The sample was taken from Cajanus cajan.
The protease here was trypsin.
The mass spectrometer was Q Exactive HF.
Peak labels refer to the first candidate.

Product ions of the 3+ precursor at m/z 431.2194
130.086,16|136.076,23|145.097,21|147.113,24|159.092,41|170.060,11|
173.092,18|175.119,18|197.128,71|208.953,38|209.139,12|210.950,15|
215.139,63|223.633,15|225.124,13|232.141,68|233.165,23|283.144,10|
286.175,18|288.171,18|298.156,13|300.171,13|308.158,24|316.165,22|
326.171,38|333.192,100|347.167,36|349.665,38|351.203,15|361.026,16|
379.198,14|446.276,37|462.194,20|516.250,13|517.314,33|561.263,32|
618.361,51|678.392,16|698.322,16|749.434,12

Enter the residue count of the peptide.
11 residues in total.

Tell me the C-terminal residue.
Arginine, i.e. R.

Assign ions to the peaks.
- 232.141: y2
- 349.665: y6 2+
- 347.167: y3
- 561.263: y5
- 136.076: immonium Y
- 233.165: a2
- 462.194: y4
- 175.119: y1
- 698.322: y6
- 516.250: y9 2+

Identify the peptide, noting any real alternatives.
#1 LFYGLHVDN[Deamidated]GR, 0.99

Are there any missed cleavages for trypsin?
The peptide contains none.